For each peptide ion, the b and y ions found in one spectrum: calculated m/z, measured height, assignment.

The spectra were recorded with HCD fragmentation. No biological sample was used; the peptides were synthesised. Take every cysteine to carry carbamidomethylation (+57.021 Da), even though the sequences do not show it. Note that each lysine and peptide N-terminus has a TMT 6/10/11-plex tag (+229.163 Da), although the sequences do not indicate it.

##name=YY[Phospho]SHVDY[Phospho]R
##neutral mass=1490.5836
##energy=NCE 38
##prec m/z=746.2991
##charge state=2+
175.119 34.0 y1
393.234 12.0 b1
418.149 100.0 y2
430.681 10.0 b4(2+)
533.176 10.0 y3
537.728 11.0 b6(2+)
632.244 6.0 y4
636.263 9.0 b2
723.295 7.0 b3
769.303 4.0 y5
856.335 4.0 y6
860.354 12.0 b4
959.423 8.0 b5
1074.449 32.0 b6
1099.365 4.0 y7
1317.479 6.0 b7

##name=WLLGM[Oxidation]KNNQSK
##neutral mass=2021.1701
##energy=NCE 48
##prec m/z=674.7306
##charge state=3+
376.276 32.0 y1
416.250 100.0 b1
463.308 29.0 y2
529.334 50.0 b2
588.859 5.0 y6(2+)
591.366 9.0 y3
642.418 19.0 b3
699.439 14.0 b4
705.409 9.0 y4
819.452 7.0 y5

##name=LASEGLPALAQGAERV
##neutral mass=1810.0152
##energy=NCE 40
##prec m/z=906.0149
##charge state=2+
274.187 32.6 y2
343.254 100.0 b1
403.230 4.1 y3
414.291 54.1 b2
501.323 28.6 b3
531.289 13.3 y5
630.366 38.8 b4
659.347 7.1 y6
687.387 85.7 b5
730.384 13.3 y7
800.472 68.4 b6
843.468 5.1 y8
914.505 11.2 y9
968.561 24.5 b8
1011.558 38.8 y10
1081.646 7.1 b9
1124.642 4.1 y11
1152.683 4.1 b10
1181.664 19.4 y12
1310.706 6.1 y13
1397.738 8.2 y14
1468.775 6.1 y15
1537.842 3.1 b14

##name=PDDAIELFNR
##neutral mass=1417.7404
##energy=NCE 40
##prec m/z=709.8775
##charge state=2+
175.119 79.0 y1
289.162 14.0 y2
327.223 2.0 b1
436.230 14.0 y3
442.250 56.0 b2
549.314 51.0 y4
557.277 100.0 b3
628.314 68.0 b4
678.357 10.0 y5
741.398 42.0 b5
791.441 7.0 y6
862.478 70.0 y7
870.441 78.0 b6
977.505 32.0 y8
983.525 20.0 b7
1092.532 5.0 y9
1130.593 2.0 b8
1244.636 17.0 b9

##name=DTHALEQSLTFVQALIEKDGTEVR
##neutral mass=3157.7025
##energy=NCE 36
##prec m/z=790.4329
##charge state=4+
175.119 16.0 y1
274.187 23.0 y2
292.156 70.0 b3(2+)
327.674 100.0 b4(2+)
345.197 10.0 b1
384.216 38.0 b5(2+)
403.230 3.0 y3
446.245 9.0 b2
448.737 73.0 b6(2+)
512.767 59.0 b7(2+)
517.296 10.0 y7(2+)
556.283 44.0 b8(2+)
561.299 52.0 y5
581.817 12.0 y8(2+)
583.304 32.0 b3
612.825 7.0 b9(2+)
638.359 20.0 y9(2+)
654.341 93.0 b4
663.349 11.0 b10(2+)
676.326 7.0 y6
694.901 21.0 y10(2+)
730.420 40.0 y11(2+)
767.425 29.0 b5
786.417 20.0 b12(2+)
794.449 57.0 y12(2+)
843.983 54.0 y13(2+)
850.446 4.0 b13(2+)
896.468 28.0 b6
917.517 63.0 y14(2+)
968.041 88.0 y15(2+)
1024.583 34.0 y16(2+)
1033.584 7.0 y7
1068.099 39.0 y17(2+)
1111.558 5.0 b8
1132.128 16.0 y18(2+)
1162.627 10.0 y8
1196.650 18.0 y19(2+)
1253.192 4.0 y20(2+)
1275.711 12.0 y9
1325.690 3.0 b10
1388.795 8.0 y10
1459.832 8.0 y11
1587.890 7.0 y12

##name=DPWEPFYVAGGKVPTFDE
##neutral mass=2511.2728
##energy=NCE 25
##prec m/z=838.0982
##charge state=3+
263.087 2.0 y2
345.197 4.0 b1
410.156 5.0 y3
589.816 7.0 y9(2+)
608.256 64.0 y5
625.335 7.0 y10(2+)
628.329 2.0 b3
674.869 3.0 y11(2+)
707.325 18.0 y6
757.372 30.0 b4
903.485 39.0 b12(2+)
953.019 100.0 b13(2+)
1001.493 23.0 b6
1052.069 5.0 b15(2+)
1064.583 2.0 y7
1121.604 6.0 y8
1125.604 2.0 b16(2+)
1164.556 10.0 b7
1178.625 24.0 y9
1249.663 12.0 y10
1263.625 3.0 b8
1334.662 2.0 b9
1348.731 3.0 y11

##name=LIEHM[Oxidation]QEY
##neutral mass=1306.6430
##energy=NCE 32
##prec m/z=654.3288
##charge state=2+
182.081 19.0 y1
311.124 3.0 y2
343.254 18.0 b1
361.724 81.0 b4(2+)
435.241 57.0 b5(2+)
439.182 5.0 y3
456.338 19.0 b2
499.271 45.0 b6(2+)
563.792 44.0 b7(2+)
585.381 100.0 b3
586.218 4.0 y4
722.440 82.0 b4
723.277 4.0 y5
869.475 17.0 b5
997.534 2.0 b6

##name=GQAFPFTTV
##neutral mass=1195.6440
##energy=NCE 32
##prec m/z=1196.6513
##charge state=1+
219.134 1.0 y2
287.192 6.0 b1
320.182 2.0 y3
415.250 29.0 b2
486.287 74.0 b3
564.303 8.0 y5
633.356 100.0 b4
711.371 4.0 y6
730.409 4.0 b5
877.477 12.0 b6
978.525 8.0 b7
1079.572 4.0 b8